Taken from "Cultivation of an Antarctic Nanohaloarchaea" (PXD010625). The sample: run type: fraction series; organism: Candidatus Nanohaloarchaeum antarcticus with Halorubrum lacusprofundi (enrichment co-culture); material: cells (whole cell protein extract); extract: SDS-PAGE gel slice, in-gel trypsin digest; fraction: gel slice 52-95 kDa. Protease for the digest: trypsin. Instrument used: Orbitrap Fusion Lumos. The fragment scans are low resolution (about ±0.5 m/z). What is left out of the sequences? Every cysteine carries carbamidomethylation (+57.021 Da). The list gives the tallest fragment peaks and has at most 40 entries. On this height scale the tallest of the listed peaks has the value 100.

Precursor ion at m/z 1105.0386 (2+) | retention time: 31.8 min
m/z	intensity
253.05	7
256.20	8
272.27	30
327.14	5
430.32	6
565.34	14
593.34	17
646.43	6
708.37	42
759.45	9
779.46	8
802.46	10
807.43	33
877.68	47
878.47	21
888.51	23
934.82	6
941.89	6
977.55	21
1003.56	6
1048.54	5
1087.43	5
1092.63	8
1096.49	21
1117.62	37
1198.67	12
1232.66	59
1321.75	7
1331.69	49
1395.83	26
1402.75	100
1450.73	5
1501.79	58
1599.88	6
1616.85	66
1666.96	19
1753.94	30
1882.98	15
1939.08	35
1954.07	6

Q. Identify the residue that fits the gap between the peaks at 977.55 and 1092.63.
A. A gap of 115.08 fits aspartate (D), residue mass 115.03.

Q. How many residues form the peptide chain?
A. Residue count: 21.

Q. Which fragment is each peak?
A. 256.20 = b3, 327.14 = b4, 430.32 = y4, 565.34 = a6, 593.34 = b6, 646.43 = y6, 708.37 = b7, 759.45 = y7, 779.46 = a8, 807.43 = b8, 877.68 = y16 2+, 878.47 = b9, 888.51 = y8, 941.89 = y17 2+, 977.55 = b10, 1003.56 = y9, 1092.63 = b11, 1117.62 = y10, 1232.66 = y11, 1321.75 = b13, 1331.69 = y12, 1402.75 = y13, 1450.73 = b14, 1501.79 = y14, 1599.88 = y15-NH3, 1616.85 = y15, 1753.94 = y16, 1882.98 = y17, 1954.07 = y18

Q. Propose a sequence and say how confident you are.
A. AALAEHDVAVDNDELSEVVGR, probability 0.99

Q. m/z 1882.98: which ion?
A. Ion: y17. m/z: 1882.98. Corresponds to the last 17 residues (EHDVAVDNDELSEVVGR), charge 1+.

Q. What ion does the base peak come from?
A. m/z 1402.75 corresponds to y13, i.e. the last 13 residues (AVDNDELSEVVGR), charge 1+.